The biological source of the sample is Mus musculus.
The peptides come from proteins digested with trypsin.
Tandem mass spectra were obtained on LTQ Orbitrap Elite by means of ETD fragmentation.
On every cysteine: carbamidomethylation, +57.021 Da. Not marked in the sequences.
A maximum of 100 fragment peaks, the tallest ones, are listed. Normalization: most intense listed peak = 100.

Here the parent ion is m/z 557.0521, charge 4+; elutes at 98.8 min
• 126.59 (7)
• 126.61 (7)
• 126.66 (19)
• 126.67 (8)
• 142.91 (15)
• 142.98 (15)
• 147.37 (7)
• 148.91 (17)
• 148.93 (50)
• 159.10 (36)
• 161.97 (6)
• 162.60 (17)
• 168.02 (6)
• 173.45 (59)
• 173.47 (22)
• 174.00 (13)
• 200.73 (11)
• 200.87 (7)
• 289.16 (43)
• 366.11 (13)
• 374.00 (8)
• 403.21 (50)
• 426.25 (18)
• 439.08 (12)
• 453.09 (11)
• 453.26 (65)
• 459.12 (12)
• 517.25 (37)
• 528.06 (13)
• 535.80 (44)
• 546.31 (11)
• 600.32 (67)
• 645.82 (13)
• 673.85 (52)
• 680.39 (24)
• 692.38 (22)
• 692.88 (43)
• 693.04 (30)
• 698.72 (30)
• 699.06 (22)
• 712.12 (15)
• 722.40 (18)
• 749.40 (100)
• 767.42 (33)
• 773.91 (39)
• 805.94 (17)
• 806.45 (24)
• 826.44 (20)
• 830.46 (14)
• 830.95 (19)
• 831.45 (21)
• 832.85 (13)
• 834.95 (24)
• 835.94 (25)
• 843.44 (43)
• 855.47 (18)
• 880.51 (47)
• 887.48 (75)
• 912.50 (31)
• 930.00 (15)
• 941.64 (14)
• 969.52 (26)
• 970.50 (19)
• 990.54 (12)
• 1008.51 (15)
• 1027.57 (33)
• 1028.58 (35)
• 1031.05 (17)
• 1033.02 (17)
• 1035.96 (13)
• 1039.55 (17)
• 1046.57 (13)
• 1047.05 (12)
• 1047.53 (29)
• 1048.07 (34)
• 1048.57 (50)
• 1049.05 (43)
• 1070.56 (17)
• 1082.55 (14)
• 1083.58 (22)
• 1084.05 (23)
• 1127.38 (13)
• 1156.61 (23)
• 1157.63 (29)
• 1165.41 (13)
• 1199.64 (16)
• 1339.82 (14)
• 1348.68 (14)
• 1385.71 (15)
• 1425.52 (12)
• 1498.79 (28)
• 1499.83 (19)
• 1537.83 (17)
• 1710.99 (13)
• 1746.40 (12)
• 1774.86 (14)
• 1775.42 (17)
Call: DRNNVLNRAEFLSLNQPPK, 0.99
Molecular formula: C96H157N31O30
Cleavages seen: 15 of 18
Protein match: Inactive phospholipid phosphatase 7 (Plpp7, Q91WB2)
Residues: 12-30
Precursor neutral mass: 2224.179 Da
Peaks accounted for: z4 (453.26), z6 (680.39), z7 (767.42), z8 (880.51), z9 (1027.57), z10 (1156.61), z12^2+ (692.38), z13^2+ (749.40), z14^2+ (805.94), z15^2+ (855.47), z16^2+ (912.50), z17^2+ (969.52), z18^3+ (698.72), c2 (289.16), c3 (403.21), c4 (517.25), c7 (843.44), c9^2+ (535.80), c10 (1199.64), c10^2+ (600.32), c11^2+ (673.85), c13^2+ (773.91), c14^2+ (830.46), c15^2+ (887.48), c18^2+ (1048.57), z9+H (1028.58), z10+H (1157.63), z14^2+ M+1 (806.45), c14^2+ M+1 (830.95)